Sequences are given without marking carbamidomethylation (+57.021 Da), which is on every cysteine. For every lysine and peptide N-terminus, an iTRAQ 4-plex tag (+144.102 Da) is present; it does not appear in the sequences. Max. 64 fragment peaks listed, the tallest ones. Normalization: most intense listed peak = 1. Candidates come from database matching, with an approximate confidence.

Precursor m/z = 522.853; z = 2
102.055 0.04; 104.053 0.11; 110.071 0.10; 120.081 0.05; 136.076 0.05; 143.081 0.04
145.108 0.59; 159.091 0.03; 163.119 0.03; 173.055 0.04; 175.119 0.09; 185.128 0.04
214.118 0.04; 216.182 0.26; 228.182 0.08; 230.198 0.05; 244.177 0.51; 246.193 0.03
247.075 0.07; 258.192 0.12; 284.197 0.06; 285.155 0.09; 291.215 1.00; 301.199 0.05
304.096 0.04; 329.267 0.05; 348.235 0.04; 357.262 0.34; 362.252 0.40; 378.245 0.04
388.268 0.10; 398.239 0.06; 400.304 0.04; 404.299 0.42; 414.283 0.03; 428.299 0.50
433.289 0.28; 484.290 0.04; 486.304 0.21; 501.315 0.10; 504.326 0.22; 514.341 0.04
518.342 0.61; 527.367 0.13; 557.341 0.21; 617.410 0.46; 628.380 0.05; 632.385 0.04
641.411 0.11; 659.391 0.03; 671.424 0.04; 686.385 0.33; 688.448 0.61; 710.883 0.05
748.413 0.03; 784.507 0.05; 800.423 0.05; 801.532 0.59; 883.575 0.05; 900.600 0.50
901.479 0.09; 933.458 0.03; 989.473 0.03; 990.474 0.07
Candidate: VIAVNLK
Probability: 99%
Matched intensity: 63%
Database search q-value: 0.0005
Source protein: (3R)-3-hydroxyacyl-CoA dehydrogenase (Hsd17b8, P50171)
Protein positions: 121-127
Observed mass: 1043.691 Da
Residues the ladder does not order: none
What each peak is:
102.055 0.04 [unknown]; 104.053 0.11 [unknown]; 110.071 0.10 [unknown]; 120.081 0.05 [unknown]; 136.076 0.05 [unknown]; 143.081 0.04 [unknown]
145.108 0.59 [intact tag]; 159.091 0.03 [unknown]; 163.119 0.03 [unknown]; 173.055 0.04 [unknown]; 175.119 0.09 [unknown]; 185.128 0.04 [int(IA)]
214.118 0.04 [int(VN)]; 216.182 0.26 [a1]; 228.182 0.08 [unknown]; 230.198 0.05 [unknown]; 244.177 0.51 [b1]; 246.193 0.03 [unknown]
247.075 0.07 [unknown]; 258.192 0.12 [unknown]; 284.197 0.06 [int(IAV)]; 285.155 0.09 [int(AVN)]; 291.215 1.00 [y1]; 301.199 0.05 [unknown]
304.096 0.04 [unknown]; 329.267 0.05 [a2]; 348.235 0.04 [unknown]; 357.262 0.34 [b2]; 362.252 0.40 [unknown]; 378.245 0.04 [unknown]
388.268 0.10 [unknown]; 398.239 0.06 [int(IAVN)]; 400.304 0.04 [a3]; 404.299 0.42 [y2]; 414.283 0.03 [unknown]; 428.299 0.50 [b3]
433.289 0.28 [unknown]; 484.290 0.04 [unknown]; 486.304 0.21 [unknown]; 501.315 0.10 [y3-17]; 504.326 0.22 [unknown]; 514.341 0.04 [precursor-17^2+]
518.342 0.61 [y3]; 527.367 0.13 [b4]; 557.341 0.21 [unknown]; 617.410 0.46 [y4]; 628.380 0.05 [unknown]; 632.385 0.04 [unknown]
641.411 0.11 [b5]; 659.391 0.03 [unknown]; 671.424 0.04 [y5-17]; 686.385 0.33 [unknown]; 688.448 0.61 [y5]; 710.883 0.05 [unknown]
748.413 0.03 [unknown]; 784.507 0.05 [y6-17]; 800.423 0.05 [unknown]; 801.532 0.59 [y6]; 883.575 0.05 [unknown]; 900.600 0.50 [unknown]
901.479 0.09 [unknown]; 933.458 0.03 [unknown]; 989.473 0.03 [unknown]; 990.474 0.07 [unknown]

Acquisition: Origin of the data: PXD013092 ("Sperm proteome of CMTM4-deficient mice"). Sample species: Mus musculus. Experimental condition: material: sperm; itraq mix: Cmtm4 knockout and wild type. The protein sample was treated with trypsin for digestion. What were the spectra measured on? Q Exactive.